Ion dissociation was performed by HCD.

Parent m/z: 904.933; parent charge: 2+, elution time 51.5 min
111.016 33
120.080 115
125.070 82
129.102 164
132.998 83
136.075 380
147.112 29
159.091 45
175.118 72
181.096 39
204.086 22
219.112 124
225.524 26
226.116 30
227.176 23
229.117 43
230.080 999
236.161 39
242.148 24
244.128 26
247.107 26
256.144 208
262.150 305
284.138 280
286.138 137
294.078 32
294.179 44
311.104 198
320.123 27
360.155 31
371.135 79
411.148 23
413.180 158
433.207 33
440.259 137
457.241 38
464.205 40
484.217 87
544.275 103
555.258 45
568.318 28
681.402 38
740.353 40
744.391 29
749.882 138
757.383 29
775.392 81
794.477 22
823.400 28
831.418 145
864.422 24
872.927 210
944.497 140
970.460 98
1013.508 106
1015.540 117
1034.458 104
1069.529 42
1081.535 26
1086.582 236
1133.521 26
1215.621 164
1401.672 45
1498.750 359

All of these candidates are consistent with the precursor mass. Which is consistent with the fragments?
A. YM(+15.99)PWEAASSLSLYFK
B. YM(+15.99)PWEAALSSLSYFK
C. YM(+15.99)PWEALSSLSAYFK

Candidate B, YM(+15.99)PWEAALSSLSYFK.

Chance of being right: 0.99
Peak labels: 120.080 (imm F), 129.102 (y1-H2O), 136.075 (imm Y), 147.112 (y1), 159.091 (imm W), 247.107 (b2-CH4SO), 294.179 (y2), 311.104 (b2), 413.180 (internal PWE), 457.241 (y3), 484.217 (internal PWEA), 544.275 (y4), 555.258 (internal PWEAA), 744.391 (y6), 749.882 (y13++), 823.400 (y14++), 831.418 (y7), 872.927 (precursor-CH4SO++), 944.497 (y8), 1015.540 (y9), 1086.582 (y10), 1215.621 (y11), 1498.750 (y13)